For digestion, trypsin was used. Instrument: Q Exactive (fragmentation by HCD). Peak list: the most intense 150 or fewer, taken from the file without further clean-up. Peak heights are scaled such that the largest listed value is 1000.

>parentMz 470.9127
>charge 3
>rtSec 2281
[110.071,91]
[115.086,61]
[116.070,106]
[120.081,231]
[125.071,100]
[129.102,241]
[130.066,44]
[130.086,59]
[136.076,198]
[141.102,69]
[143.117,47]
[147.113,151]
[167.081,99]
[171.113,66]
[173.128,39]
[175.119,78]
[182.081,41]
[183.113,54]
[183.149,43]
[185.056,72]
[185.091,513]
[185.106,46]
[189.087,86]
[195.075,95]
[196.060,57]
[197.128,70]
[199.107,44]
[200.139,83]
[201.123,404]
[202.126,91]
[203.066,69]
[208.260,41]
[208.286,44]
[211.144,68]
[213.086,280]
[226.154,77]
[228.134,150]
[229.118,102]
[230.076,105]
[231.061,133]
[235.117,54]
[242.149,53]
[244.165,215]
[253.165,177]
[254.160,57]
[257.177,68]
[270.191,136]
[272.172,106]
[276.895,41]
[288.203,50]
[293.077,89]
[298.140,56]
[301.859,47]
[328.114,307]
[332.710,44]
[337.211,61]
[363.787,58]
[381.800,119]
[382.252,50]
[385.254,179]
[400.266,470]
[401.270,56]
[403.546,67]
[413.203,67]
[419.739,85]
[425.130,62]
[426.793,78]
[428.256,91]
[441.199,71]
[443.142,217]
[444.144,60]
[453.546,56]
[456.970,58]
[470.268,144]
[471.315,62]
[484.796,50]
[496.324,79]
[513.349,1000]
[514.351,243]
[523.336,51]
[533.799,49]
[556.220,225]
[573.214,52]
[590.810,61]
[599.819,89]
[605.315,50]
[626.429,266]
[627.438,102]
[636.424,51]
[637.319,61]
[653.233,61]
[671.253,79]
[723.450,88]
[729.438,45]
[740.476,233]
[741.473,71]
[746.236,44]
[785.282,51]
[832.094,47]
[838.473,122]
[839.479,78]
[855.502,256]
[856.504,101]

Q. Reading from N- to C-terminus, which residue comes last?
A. K (lysine).

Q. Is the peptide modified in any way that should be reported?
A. The answer is no.

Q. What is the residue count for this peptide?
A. Residues: 12.

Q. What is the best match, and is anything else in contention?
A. DPDDIDNLIRPK 98%

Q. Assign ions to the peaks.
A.
y1-18	129.102
y1-17	130.086
y1	147.113
a2	185.091
b2-18	195.075
int NL-28	200.139
int DI-28	201.123
int DI-28 13C	202.126
int DD-28	203.066
b2	213.086
y2-18	226.154
int NL	228.134
int DI	229.118
int DN	230.076
int DD	231.061
y2	244.165
int RP	254.160
y4^2	257.177
int IR	270.191
b3	328.114
y3-18	382.252
y3	400.266
y3 13C	401.270
y7-17^2	419.739
b4-18	425.130
y7^2	428.256
int PDDI	441.199
b4	443.142
b4 13C	444.144
y8^2	484.796
y4-17	496.324
y4	513.349
y4 13C	514.351
y9-17^2	533.799
b5	556.220
y10-18^2	590.810
y10^2	599.819
y5	626.429
b6-18	653.233
b6	671.253
y6-17	723.450
y6	740.476
y6 13C	741.473
b7	785.282
y7-17	838.473
y7-17 13C	839.479
y7	855.502
y7 13C	856.504

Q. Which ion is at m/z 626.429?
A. Assignment for m/z 626.429: y5, i.e. the last 5 residues (LIRPK), charge 1+.

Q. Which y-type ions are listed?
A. y1, y2, y3, y4, y5, y6, y7, y8 and y10.

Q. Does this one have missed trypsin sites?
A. Count: 0.